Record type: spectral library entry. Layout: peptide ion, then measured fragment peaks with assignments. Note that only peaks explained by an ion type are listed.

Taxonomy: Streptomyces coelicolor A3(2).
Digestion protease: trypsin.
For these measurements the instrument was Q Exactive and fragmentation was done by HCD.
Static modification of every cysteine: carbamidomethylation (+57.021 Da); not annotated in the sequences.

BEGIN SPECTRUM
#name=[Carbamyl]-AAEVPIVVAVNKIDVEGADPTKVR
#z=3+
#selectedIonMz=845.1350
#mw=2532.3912
      m/z     Abund       ion
=============================
  315.127       100       b3+
  600.377        93       y5+
  186.086        63       b2+
 1060.600        51     y20++
  115.050        46       b1+
  310.210        39  int(VPI)
  480.313        24 int(PIVVA)
  175.118        19       y1+
  843.458        16       y8+
  287.133        14       a3+
  409.278        13 int(VPIV)
  972.499        12       y9+
 1299.670        12      y12+
  414.196        12       b4+
 1186.589        11      y11+
 1071.564        10      y10+
  102.055         9    imm. E
  955.530         8     y18++
  158.091         5       a2+
  579.382         5 int(PIVVAV)
 1427.766         4      y13+
END SPECTRUM
Probability: 85%